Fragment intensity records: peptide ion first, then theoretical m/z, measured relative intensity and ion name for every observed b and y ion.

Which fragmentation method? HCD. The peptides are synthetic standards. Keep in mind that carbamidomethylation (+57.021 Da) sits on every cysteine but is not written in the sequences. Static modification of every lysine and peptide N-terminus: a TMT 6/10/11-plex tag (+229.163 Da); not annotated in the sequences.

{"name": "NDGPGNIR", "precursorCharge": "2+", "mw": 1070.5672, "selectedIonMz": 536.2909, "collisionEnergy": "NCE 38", "msms": [[175.119,42,"y1"],[288.203,6,"y2"],[344.213,12,"b1"],[459.240,70,"b2"],[516.262,22,"b3"],[556.320,5,"y5"],[613.342,100,"y6"],[670.336,12,"b5"],[728.369,5,"y7"],[784.379,37,"b6"],[897.463,8,"b7"]]}

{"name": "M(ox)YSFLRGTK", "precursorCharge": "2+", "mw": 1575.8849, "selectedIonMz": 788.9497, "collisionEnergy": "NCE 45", "msms": [[345.727,5,"y4++"],[376.276,84,"y1"],[377.206,12,"b1"],[402.269,5,"y5++"],[475.803,39,"y6++"],[477.323,29,"y2"],[519.319,18,"y7++"],[534.345,100,"y3"],[600.851,11,"y8++"],[627.301,2,"b3"],[690.446,11,"y4"],[803.530,7,"y5"],[950.598,18,"y6"],[1037.630,20,"y7"],[1200.694,23,"y8"]]}

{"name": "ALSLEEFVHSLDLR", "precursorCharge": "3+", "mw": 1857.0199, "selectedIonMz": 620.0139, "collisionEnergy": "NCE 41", "msms": [[175.119,20,"y1"],[288.203,100,"y2"],[301.207,11,"b1"],[370.706,7,"y6++"],[403.230,3,"y3"],[414.291,14,"b2"],[501.323,33,"b3"],[516.314,5,"y4"],[603.346,27,"y5"],[614.407,26,"b4"],[628.348,1,"b9++"],[740.405,28,"y6"],[743.450,40,"b5"],[839.473,8,"y7"],[872.493,52,"b6"],[986.542,4,"y8"],[1019.561,17,"b7"],[1115.584,2,"y9"],[1118.630,5,"b8"]]}

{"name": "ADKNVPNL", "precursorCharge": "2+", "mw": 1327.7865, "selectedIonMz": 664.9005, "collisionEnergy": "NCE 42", "msms": [[132.102,1,"y1"],[246.145,12,"y2"],[301.207,10,"b1"],[343.198,20,"y3"],[416.234,40,"b2"],[442.266,1,"y4"],[444.271,100,"b4++"],[493.805,37,"b5++"],[542.332,4,"b6++"],[599.353,10,"b7++"],[773.492,4,"b3"],[887.535,22,"b4"],[913.567,3,"y6"],[986.604,4,"b5"]]}

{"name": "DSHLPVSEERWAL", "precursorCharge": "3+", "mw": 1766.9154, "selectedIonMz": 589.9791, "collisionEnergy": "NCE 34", "msms": [[132.102,4,"y1"],[203.139,1,"y2"],[285.148,50,"b3++"],[341.690,16,"b4++"],[345.197,17,"b1"],[390.216,5,"b5++"],[432.229,23,"b2"],[439.750,2,"b6++"],[543.783,11,"y9++"],[545.319,6,"y4"],[569.288,100,"b3"],[674.362,10,"y5"],[682.372,26,"b4"],[803.405,5,"y6"],[890.437,35,"y7"],[989.505,12,"y8"],[1086.558,30,"y9"]]}